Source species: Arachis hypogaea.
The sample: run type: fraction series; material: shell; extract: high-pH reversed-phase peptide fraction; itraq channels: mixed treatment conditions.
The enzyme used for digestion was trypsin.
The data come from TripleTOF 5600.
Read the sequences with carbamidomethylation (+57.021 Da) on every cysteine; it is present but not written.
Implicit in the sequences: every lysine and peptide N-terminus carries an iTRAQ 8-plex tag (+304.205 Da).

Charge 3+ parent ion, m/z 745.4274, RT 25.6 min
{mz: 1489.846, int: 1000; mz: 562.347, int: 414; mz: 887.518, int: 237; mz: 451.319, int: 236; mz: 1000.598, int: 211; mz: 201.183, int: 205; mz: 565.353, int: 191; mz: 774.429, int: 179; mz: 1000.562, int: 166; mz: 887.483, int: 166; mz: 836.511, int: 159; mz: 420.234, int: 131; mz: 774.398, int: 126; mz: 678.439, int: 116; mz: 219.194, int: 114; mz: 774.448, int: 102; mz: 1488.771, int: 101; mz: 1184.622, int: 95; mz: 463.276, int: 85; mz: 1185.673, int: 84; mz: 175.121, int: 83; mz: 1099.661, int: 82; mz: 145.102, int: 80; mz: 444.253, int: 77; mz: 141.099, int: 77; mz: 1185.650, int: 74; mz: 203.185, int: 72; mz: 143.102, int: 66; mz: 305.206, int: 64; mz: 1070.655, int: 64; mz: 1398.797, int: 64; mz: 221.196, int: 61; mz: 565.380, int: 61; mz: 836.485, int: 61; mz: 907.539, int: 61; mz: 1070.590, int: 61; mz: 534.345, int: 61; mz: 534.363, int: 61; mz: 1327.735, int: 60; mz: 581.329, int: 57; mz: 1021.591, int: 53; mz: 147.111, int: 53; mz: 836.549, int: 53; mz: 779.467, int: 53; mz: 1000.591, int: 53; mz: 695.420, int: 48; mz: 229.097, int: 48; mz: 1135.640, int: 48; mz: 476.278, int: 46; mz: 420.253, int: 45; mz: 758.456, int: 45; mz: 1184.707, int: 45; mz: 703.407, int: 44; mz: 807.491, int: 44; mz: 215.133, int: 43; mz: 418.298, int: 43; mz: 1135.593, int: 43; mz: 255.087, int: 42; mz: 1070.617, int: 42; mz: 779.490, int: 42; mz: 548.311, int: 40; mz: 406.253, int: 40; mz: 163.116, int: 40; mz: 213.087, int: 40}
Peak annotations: 406.253 = b1; 451.319 = y1; 463.276 = b2; 534.363 = a3; 562.347 = b3; 565.353 = y2; 678.439 = y3; 774.429 = b5; 779.490 = y4; 836.511 = y5; 887.518 = b6; 907.539 = y6; 1000.598 = b7; 1021.591 = y7; 1099.661 = b8; 1135.640 = y8; 1327.735 = b10; 1398.797 = b11
Proposed peptide: TGVPDIIVNNAGTINK
Certainty: 99%
Close rivals: none
Mods: only the fixed ones | Theoretical neutral mass: 2233.2892 Da | Intensity explained: 36% | Neutral mass: 2233.260 Da | Order not shown by the fragments: P4-D5